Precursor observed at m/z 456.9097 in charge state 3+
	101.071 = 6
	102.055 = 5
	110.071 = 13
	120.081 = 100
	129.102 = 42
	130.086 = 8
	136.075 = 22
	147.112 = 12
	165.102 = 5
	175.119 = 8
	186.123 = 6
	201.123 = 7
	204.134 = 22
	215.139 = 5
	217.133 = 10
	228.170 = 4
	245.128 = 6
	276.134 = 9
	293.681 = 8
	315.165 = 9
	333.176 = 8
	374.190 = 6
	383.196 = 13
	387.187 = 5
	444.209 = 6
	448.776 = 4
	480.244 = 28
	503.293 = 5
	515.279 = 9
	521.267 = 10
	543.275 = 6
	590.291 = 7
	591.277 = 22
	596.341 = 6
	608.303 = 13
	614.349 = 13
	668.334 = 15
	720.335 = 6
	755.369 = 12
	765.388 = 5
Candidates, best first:
1) VKTEGVFQFEGK | 99%
PTMs: none
Molecular formula: C63H97N15O19
Calculated monoisotopic mass: 1367.7085 Da
Precursor mass error: -0.9 ppm
Matched intensity: 68%
Cleavages seen: 8 of 11
From protein: Cytoplasmic aconitate hydratase (A0A7M7TAC9)
Residues: 412-423
Measured neutral mass: 1367.707 Da
Order not shown by the fragments: V1-K2, T3-G5
Fragment annotation: 101.071 immonium Q | 102.055 immonium E | 120.081 immonium F | 129.102 y1-H2O | 130.086 y1-NH3 | 147.112 y1 | 186.123 y2-H2O | 204.134 y2 | 228.170 b2 | 276.134 int. FQ | 315.165 y3-H2O | 333.176 y3 | 387.187 int. TEGV | 480.244 y4 | 515.279 b5 | 590.291 y5-H2O | 591.277 y5-NH3 | 596.341 b6-H2O | 608.303 y5 | 614.349 b6 | 755.369 y6

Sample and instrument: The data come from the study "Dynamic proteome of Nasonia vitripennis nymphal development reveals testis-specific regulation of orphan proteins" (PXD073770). Sample organism: Nasonia vitripennis. The peptides come from proteins digested with trypsin. MS used: Q Exactive HF.